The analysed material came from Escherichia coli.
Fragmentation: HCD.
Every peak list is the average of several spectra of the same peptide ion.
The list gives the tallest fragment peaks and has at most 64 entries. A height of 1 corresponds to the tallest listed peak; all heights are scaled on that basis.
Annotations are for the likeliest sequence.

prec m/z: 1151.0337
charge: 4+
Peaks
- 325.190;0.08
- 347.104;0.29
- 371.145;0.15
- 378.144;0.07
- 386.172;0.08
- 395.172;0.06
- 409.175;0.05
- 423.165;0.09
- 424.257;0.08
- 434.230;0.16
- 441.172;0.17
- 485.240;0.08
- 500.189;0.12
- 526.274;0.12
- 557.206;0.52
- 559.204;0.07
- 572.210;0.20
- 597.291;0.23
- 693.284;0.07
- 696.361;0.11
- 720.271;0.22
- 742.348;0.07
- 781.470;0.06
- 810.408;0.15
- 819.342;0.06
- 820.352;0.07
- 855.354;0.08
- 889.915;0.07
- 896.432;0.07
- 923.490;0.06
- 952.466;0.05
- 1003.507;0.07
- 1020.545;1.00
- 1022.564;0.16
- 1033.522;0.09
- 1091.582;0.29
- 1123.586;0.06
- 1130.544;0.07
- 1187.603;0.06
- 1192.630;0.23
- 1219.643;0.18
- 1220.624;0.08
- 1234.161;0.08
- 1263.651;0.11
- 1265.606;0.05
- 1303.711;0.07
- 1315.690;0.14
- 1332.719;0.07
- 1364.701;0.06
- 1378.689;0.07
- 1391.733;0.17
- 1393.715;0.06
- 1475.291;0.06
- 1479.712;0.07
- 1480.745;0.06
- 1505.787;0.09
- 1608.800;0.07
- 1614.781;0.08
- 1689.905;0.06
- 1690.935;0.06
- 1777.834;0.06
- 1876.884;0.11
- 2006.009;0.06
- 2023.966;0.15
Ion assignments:
1020.545  y9
1091.582  y10
1192.630  y11
597.291  y5
434.230  y4
810.408  y7
526.274  int PWLE
1263.651  y12
696.361  y6
424.257  int PLNV
325.190  int PLN
1378.689  y13
742.348  b14-NH3 2+
889.915  b16 2+
1608.800  y15
1003.507  y9-NH3
923.490  y8
Suggested sequence: AAN(deam)EVGAWVIHYSTDYVFPGN(deam)GDMPWLETDATAPLNVYGETK
Reliability: highly likely, 90%
Elemental formula: C209H298N48O68S | Share of listed intensity explained: 38% | Source protein: dTDP-4-dehydrorhamnose reductase (rfbD, P37760) | Position in protein: 91-132 | Order taken from the database: A1-Y16, V17-L27, E28-T29, G39-K42